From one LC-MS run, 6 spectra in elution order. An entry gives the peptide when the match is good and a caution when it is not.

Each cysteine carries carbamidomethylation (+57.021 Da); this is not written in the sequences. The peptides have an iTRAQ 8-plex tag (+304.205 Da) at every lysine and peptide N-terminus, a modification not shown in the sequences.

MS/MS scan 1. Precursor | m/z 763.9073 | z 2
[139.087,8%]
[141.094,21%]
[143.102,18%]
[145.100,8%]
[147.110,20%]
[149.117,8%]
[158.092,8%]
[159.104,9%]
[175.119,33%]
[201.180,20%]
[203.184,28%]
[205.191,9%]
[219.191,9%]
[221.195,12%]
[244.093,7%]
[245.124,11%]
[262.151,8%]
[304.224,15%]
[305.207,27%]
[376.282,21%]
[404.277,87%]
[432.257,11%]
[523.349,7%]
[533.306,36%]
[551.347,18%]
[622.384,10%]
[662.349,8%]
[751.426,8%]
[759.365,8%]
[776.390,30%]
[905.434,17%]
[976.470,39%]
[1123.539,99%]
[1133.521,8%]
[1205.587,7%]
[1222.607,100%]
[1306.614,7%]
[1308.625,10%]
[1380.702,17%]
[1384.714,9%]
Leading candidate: VFAENETGLSR (confidence 0.99)
Molecular formula: C59[13C]7H107N18[15N]O22 | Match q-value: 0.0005 | Stretches of unproven order: G8-L9
Peak identities: y1-NH3 = 158.092, y1 = 175.119, internal-EN = 244.093, y2-NH3 = 245.124, y2 = 262.151, a1 = 376.282, y4 = 432.257, y5 = 533.306, b2 = 551.347, b3 = 622.384, y6 = 662.349, b4 = 751.426, y7-NH3 = 759.365, y7 = 776.390, y8 = 905.434, y9 = 976.470, y10 = 1123.539

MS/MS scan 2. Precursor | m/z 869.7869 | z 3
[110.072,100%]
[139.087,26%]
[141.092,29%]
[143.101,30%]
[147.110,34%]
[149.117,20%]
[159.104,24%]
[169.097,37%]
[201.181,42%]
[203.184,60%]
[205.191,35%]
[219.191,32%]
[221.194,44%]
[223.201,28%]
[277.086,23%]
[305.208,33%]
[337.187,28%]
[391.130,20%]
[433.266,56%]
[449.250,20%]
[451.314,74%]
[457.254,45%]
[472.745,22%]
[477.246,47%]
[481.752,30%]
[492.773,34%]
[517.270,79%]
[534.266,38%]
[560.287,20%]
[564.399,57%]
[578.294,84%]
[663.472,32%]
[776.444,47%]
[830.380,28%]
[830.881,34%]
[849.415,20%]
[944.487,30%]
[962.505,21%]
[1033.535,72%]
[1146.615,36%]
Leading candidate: QLTEHAVEGDCDFHVLK at M+1 (confidence 0.99)
Molecular formula: C100[13C]14H180N30[15N]2O35S | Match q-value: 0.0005 | Stretches of unproven order: L2-E4, V7-D12, F13-H14
Peak identities: immonium H = 110.072, b1 = 433.266, y1 = 451.314, b5(2+) = 457.254, b6(2+) = 492.773, y2 = 564.399, y3 = 663.472, b4 = 776.444, b12(2+) = 830.380, b12(2+)+i = 830.881

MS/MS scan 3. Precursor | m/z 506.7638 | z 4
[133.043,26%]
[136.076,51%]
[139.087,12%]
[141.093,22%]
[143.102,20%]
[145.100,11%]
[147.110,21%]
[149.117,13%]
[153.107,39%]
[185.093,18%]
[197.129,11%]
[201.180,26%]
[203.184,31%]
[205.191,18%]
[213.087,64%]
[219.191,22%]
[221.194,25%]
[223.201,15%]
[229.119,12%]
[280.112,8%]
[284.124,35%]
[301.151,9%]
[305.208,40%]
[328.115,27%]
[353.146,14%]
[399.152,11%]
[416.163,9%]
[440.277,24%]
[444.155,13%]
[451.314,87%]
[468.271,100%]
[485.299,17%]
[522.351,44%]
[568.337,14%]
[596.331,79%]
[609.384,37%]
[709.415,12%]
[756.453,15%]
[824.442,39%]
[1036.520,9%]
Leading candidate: YQIDPDACFSAK at M+1 (confidence 0.99)
Molecular formula: C76[13C]14H139N21[15N]2O27S | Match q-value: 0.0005 | Stretches of unproven order: P5-D6, A7-C8
Peak identities: immonium C(cam) = 133.043, immonium Y = 136.076, internal-DP-CO = 185.093, internal-DP = 213.087, internal-ID = 229.119, internal-PDA = 284.124, internal-DPD = 328.115, internal-DPDA = 399.152, a1 = 440.277, internal-PDAC = 444.155, y1 = 451.314, b1 = 468.271, y2 = 522.351, a2 = 568.337, b2 = 596.331, y3 = 609.384, b3 = 709.415, y4 = 756.453, b4 = 824.442, b6 = 1036.520

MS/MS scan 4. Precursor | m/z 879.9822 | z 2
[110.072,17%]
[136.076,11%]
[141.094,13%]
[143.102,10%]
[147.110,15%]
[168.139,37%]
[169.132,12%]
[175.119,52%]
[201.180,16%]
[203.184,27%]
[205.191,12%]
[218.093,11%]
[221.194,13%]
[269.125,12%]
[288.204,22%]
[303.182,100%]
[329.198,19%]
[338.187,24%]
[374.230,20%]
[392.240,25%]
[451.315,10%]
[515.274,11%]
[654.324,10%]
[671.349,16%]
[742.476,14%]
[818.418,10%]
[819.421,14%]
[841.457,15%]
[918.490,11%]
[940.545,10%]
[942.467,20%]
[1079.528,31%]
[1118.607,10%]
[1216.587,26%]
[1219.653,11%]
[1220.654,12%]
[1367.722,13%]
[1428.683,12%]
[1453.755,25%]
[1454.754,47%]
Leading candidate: SFTSLVFPNGVER at M+2 (confidence 0.80); another sequence or form (confidence 0.20)
Peak identities: y1 = 175.119, b1 = 392.240, y6-NH3 = 654.324, y6 = 671.349, y7 = 818.418, y7+i = 819.421

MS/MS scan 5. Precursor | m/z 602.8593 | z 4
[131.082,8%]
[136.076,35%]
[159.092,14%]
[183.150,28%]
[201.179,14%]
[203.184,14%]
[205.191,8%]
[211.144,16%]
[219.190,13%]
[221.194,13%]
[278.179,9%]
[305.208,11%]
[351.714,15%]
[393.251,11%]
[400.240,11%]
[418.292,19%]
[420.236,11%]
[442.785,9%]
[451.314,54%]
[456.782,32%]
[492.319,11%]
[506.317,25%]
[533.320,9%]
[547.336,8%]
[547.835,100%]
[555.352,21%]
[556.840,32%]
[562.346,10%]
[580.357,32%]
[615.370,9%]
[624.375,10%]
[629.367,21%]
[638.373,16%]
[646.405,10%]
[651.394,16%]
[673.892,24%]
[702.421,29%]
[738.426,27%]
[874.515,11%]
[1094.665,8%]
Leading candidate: IHFPLVTYAPIISAEK at M+1 (confidence 0.99)
Molecular formula: C101[13C]14H183N25[15N]2O28 | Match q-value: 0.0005 | Stretches of unproven order: P10-I12
Peak identities: immonium Y = 136.076, internal-PL-CO = 183.150, internal-PL = 211.144, b2(2+) = 278.179, b3(2+) = 351.714, b4(2+) = 400.240, b1 = 418.292, y1 = 451.314, b5(2+) = 456.782, b6(2+) = 506.317, b7-H2O(2+) = 547.835, b2 = 555.352, b7(2+) = 556.840, y2-H2O = 562.346, y2 = 580.357, b8-H2O(2+) = 629.367, b8(2+) = 638.373, y3 = 651.394, b9(2+) = 673.892, b3 = 702.421, y4 = 738.426, b7-H2O = 1094.665

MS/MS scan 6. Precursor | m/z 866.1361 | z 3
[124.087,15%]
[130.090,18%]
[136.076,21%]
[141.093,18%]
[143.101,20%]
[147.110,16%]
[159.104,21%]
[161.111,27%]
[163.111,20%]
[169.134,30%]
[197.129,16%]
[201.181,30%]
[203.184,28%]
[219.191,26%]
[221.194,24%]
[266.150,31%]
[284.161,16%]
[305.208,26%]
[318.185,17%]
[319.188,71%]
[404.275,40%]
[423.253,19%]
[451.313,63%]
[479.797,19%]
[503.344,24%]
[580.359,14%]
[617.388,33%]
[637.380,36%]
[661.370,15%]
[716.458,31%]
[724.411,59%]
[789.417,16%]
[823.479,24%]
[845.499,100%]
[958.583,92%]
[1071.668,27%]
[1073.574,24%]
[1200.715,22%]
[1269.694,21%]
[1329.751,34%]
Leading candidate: CAPGVVGPAEADIDFDIIK at M+1 (confidence 0.55); RLQEGEEGIRAWTEGEK (confidence 0.15); another sequence or form (confidence 0.30)
Different peptides fit this precursor.
Peak identities (first sequence): y1 = 451.313, b5 = 789.417

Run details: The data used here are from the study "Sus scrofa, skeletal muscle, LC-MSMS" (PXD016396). This one is from Sus scrofa domesticus. The enzyme used for digestion was trypsin. Spectra from Orbitrap Fusion, fragmentation method HCD.